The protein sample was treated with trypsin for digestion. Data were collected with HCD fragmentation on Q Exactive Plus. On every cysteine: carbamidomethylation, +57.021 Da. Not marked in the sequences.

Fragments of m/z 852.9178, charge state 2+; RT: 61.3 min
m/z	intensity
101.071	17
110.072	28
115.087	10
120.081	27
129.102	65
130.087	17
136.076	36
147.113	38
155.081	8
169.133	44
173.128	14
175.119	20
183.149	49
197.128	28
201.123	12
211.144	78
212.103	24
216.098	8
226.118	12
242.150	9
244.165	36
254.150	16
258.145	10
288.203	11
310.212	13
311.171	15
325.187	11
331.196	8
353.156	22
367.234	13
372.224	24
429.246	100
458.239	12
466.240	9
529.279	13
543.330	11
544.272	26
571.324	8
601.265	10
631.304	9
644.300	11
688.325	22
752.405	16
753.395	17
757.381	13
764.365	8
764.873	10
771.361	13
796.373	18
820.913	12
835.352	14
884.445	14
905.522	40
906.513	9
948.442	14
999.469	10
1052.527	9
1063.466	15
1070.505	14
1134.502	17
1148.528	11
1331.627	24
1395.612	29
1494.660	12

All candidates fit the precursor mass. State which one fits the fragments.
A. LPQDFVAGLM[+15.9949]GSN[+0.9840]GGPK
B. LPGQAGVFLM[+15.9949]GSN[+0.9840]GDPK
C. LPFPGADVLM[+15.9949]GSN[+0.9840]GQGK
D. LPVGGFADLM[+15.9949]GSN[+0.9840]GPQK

D, LPVGGFADLM[+15.9949]GSN[+0.9840]GPQK.

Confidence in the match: 0.99
Assignments: Q immonium at 101.071 | F immonium at 120.081 | y1-H2O at 129.102 | y1-NH3 at 130.087 | y1 at 147.113 | internal GP at 155.081 | internal PV-CO at 169.133 | a2 at 183.149 | internal PV at 197.128 | b2 at 211.144 | internal PQ at 226.118 | internal PVG at 254.150 | y2-NH3 at 258.145 | b3 at 310.212 | internal PVGG at 311.171 | b4 at 367.234 | y3 at 372.224 | y4 at 429.246 | internal PVGGF at 458.239 | internal PVGGFA at 529.279 | a6 at 543.330 | y5 at 544.272 | b6 at 571.324 | y6 at 631.304 | y7 at 688.325 | b8 at 757.381 | y8-CH4SO at 771.361 | y16++ at 796.373 | prec-CH4SO++ at 820.913 | y8 at 835.352 | y9-CH4SO at 884.445 | y9 at 948.442 | y10-CH4SO at 999.469 | y10 at 1063.466 | y11-CH4SO at 1070.505 | y11 at 1134.502 | y14-CH4SO at 1331.627 | y14 at 1395.612